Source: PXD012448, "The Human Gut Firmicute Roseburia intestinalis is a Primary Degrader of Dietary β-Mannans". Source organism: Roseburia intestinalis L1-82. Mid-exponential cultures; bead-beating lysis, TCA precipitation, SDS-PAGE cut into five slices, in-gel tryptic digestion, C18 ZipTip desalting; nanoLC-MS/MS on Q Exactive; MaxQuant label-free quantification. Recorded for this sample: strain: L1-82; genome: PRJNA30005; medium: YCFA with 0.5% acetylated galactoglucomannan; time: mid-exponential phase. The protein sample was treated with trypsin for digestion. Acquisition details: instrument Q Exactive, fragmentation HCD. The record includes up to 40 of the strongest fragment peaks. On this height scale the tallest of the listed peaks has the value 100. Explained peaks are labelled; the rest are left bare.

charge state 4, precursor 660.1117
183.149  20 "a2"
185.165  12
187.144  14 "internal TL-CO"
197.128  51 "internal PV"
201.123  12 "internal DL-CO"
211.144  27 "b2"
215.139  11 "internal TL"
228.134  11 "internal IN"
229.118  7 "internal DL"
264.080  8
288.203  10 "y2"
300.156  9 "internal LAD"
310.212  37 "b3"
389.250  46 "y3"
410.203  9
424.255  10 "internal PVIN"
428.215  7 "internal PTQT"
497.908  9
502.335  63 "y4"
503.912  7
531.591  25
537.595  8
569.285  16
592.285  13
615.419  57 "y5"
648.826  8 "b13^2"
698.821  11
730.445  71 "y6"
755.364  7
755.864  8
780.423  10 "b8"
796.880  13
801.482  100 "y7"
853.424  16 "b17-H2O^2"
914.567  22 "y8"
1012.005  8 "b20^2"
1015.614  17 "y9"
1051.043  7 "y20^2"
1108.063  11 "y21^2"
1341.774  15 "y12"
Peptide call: IPVINAGDGGHQHPTQTLADLLTIR
Confidence in the match: secure, 99%
Molecular formula: C115H189N35O36
Theoretical neutral mass: 2636.4034 Da
Error: +5.4 ppm
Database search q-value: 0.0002
Source protein: Aspartate carbamoyltransferase (pyrB, A0AAQ2UB41)
Protein positions: 117-141
Protein's organism: Roseburia intestinalis
Neutral mass: 2636.418 Da